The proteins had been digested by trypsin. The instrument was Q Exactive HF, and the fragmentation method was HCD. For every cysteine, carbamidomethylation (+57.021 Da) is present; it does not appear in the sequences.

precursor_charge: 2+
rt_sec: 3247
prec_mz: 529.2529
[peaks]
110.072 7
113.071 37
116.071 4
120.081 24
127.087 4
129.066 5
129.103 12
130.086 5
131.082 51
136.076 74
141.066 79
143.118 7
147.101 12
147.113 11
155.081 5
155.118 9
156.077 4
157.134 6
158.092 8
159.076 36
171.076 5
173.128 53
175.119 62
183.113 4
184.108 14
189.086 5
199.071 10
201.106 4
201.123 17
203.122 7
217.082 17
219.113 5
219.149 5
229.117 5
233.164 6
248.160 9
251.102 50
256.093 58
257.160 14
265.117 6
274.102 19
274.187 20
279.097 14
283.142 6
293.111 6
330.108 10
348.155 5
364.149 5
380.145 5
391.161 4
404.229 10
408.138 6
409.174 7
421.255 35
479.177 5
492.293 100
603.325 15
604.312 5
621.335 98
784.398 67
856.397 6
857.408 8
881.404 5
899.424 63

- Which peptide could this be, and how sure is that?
  GTDYEAFVR (0.99)

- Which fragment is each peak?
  {"175.119": "y(1)+", "274.187": "y(2)+", "421.255": "y(3)+", "492.293": "y(4)+", "621.335": "y(5)+", "784.398": "y(6)+", "899.424": "y(7)+", "159.076": "b(2)+", "274.102": "b(3)+", "158.092": "y(1)-NH3+", "257.160": "y(2)-NH3+", "404.229": "y(3)-NH3+", "603.325": "y(5)-H2O+", "604.312": "y(5)-NH3+", "141.066": "b(2)-H2O+", "256.093": "b(3)-H2O+", "131.082": "a(2)+", "189.086": "internal-TD-CO", "199.071": "internal-TD-H2O", "217.082": "internal-TD", "219.113": "internal-AF", "251.102": "internal-DY-CO", "265.117": "internal-YE-CO", "279.097": "internal-DY", "293.111": "internal-YE", "348.155": "internal-EAF", "364.149": "internal-YEA", "380.145": "internal-TDY", "408.138": "internal-DYE", "479.177": "internal-DYEA", "120.081": "imm. F", "136.076": "imm. Y"}

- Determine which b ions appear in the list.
  b2 and b3.

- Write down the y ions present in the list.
  y1, y2, y3, y4, y5, y6 and y7.

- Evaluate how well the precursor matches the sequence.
  The theoretical m/z is 529.2511, which gives an error of +3.4 ppm.

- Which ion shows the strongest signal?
  The peak at m/z 492.293 belongs to y(4)+, i.e. the last 4 residues (AFVR), charge 1+.